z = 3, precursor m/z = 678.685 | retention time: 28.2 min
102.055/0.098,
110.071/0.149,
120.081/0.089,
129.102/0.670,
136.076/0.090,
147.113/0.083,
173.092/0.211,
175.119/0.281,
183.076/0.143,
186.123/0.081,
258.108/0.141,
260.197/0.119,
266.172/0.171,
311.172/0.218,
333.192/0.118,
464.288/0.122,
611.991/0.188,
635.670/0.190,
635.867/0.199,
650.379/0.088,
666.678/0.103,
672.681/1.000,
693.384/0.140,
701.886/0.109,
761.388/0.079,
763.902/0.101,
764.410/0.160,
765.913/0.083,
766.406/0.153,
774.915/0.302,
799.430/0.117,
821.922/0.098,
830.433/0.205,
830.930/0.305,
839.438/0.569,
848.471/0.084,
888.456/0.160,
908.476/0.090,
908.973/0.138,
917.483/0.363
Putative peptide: EAGVEYDLQRINDISRR (high)
Elemental formula: C85H140N28O30; Monoisotopic mass: 2033.0290 Da; Matched intensity: 65%; Cleavages seen: 9 of 16; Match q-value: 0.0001; Taxon: Akkermansia muciniphila; Order not fixed by the main ion series: L8-D13, I14-R16
Peaks accounted for: 175.119 y1 | 266.172 y4^2+ | 635.867 y10^2+ | 693.384 y11^2+ | 774.915 y12^2+ | 839.438 y13^2+ | 917.483 y15^2+ | 611.991 y15^3+ | 635.670 y16^3+ | 258.108 b3 | 765.913 y12-H2O^2+ | 766.406 y12-NH3^2+ | 830.433 y13-H2O^2+ | 830.930 y13-NH3^2+ | 908.476 y15-H2O^2+ | 908.973 y15-NH3^2+ | 183.076 b2-H2O | 102.055 a1 | 173.092 a2 | 672.681 p-H2O^3+ | 136.076 imm(Y)

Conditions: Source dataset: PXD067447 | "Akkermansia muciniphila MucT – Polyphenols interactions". Material from Akkermansia muciniphila ATCC BAA-835 was analysed. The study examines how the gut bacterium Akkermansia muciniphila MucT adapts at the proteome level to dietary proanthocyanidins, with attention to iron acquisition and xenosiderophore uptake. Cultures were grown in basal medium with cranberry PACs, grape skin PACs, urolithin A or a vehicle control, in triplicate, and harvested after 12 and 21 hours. Sample details: strain: MucT (ATCC BAA-835); material: cells; medium: basal medium; treatment: vehicle control; time: 21 h. Proteolytic enzyme: trypsin. MS/MS on Orbitrap Exploris 480, fragmentation by HCD.